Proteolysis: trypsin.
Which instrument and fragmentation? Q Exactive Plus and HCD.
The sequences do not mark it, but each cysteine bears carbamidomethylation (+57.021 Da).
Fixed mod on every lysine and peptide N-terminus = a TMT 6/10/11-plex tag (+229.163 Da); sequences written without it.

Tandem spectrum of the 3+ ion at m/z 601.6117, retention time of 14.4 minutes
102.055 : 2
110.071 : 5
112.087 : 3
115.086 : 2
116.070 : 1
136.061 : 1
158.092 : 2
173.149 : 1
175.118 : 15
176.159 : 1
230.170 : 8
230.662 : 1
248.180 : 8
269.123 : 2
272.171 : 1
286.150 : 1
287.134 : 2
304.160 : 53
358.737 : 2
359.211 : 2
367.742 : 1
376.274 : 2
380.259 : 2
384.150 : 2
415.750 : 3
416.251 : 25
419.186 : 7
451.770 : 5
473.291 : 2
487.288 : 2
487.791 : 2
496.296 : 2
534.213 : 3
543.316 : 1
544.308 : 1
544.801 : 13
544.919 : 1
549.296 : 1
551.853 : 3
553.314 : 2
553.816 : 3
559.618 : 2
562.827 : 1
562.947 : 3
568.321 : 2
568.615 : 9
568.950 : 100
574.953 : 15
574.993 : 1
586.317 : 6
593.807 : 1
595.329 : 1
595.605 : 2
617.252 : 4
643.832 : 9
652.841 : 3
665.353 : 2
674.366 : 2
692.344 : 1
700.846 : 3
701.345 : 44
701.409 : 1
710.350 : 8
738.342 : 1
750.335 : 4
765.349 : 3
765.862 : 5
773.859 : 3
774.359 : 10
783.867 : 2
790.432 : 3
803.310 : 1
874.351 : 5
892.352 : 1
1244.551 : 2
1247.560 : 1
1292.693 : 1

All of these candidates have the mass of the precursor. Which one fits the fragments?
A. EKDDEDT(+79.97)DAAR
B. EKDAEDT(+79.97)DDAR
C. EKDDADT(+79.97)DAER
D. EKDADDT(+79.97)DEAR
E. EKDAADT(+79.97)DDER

E = EKDAADT(+79.97)DDER.

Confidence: very strong
Interpreted peaks: imm(E) 102.06, imm(R-NH3) 112.09, y1-NH3 158.09, y1 175.12, tag ion 230.17, y2-H2O 286.15, y2-NH3 287.13, y2 304.16, b2^2+ 358.74, b1 359.21, b3^2+ 416.25, y3 419.19, b4^2+ 451.77, int(KD) 473.29, b5^2+ 487.29, b5^2+ isotope 487.79, y4 534.21, b6^2+ 544.80, precursor-H3PO4^3+ 568.95, b7-H3PO4^2+ 586.32, precursor-H2O^3+ 595.61, y5-H3PO4 617.25, b8-H3PO4^2+ 643.83, b9-H3PO4^2+ 701.35, b9^2+ 750.34, b10-H3PO4^2+ 765.86, y7-H3PO4 803.31, y8-H3PO4 874.35